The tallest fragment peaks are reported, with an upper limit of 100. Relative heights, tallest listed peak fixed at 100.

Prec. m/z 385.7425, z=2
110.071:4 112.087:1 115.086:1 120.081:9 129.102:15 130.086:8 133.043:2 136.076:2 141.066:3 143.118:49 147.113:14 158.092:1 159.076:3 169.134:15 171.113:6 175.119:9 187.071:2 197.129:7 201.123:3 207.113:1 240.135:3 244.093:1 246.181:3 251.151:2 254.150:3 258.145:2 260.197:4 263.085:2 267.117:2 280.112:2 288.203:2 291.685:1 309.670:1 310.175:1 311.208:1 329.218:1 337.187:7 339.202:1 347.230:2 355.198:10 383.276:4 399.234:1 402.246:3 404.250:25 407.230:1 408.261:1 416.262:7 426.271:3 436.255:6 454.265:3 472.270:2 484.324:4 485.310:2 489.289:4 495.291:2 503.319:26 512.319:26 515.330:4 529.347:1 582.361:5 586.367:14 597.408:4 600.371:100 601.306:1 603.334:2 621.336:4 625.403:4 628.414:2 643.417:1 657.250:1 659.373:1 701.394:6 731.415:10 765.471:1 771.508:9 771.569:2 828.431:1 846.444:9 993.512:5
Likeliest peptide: GIPVGTVK (confidence 0.99)
Modifications: none; Molecular formula: C35H63N9O10; Theoretical neutral mass: 769.4698 Da; Bond coverage: 6 of 7; Measured neutral mass: 769.470 Da
Peak annotations: 147.113 is y1 +K, 246.181 is y2 +V, 347.230 is y3 +T, 404.250 is y4 +G, 503.319 is y5 +V, 600.371 is y6 +P, 171.113 is b2 +GI, 129.102 is y1-H2O, 130.086 is y1-NH3, 329.218 is y3-H2O, 485.310 is y5-H2O, 582.361 is y6-H2O, 291.685 is y6-H2O++, 143.118 is a2, 141.066 is int. GT-H2O, 159.076 is int. GT, 169.134 is int. PV-CO, 197.129 is int. PV, 201.123 is int. TV, 240.135 is int. VGT-H2O, 254.150 is int. PVG, 258.145 is int. VGT, 355.198 is int. PVGT, 454.265 is int. PVGTV

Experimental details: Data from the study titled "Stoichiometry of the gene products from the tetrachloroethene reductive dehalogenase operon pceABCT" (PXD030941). enzyme=trypsin. Which instrument? Orbitrap Exploris 480.